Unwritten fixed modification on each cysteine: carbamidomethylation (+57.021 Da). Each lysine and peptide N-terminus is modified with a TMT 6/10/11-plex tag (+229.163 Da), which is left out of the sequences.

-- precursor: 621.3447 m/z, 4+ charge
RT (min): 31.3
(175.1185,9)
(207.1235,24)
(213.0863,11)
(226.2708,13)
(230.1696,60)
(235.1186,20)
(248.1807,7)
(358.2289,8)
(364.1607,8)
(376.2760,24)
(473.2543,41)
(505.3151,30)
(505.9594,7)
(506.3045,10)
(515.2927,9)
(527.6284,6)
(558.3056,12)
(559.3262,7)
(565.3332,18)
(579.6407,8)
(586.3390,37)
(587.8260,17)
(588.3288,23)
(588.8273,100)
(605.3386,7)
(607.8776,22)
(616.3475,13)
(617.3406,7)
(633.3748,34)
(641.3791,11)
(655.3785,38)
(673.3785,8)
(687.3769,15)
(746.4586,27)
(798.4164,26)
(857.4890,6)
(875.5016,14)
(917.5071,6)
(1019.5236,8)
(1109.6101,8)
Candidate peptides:
* QDLPDAM(ox)KPHEIQEK 0.99
Elemental formula: C100[13C]12H183N24[15N]3O33S; Theoretical neutral mass: 2481.3506 Da; Explained intensity: 47%; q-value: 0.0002; Residues the ladder does not order: P4-D5, A6-K8, P9-H10
Labelled peaks: tag ion = 230.1696, b1+ = 358.2289, int. PHE = 364.1607, y1+ = 376.2760, b2+ = 473.2543, y2+ = 505.3151, b11+++ = 579.6407, b3+ = 586.3390, y3-NH3+ = 616.3475, y3+ = 633.3748, b8++ = 687.3769, y4+ = 746.4586, b5+ = 798.4164, y5-H2O+ = 857.4890, y5+ = 875.5016, y7+ = 1109.6101

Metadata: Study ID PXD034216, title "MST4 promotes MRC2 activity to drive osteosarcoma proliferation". Sample origin: Homo sapiens. Experimental condition: strain: SaOS-2; material: osteosarcoma cells; tmt mix: MST4 overexpression and empty vector control, three replicates each. Proteolytic enzyme: trypsin. Which instrument and fragmentation? Orbitrap Fusion and HCD.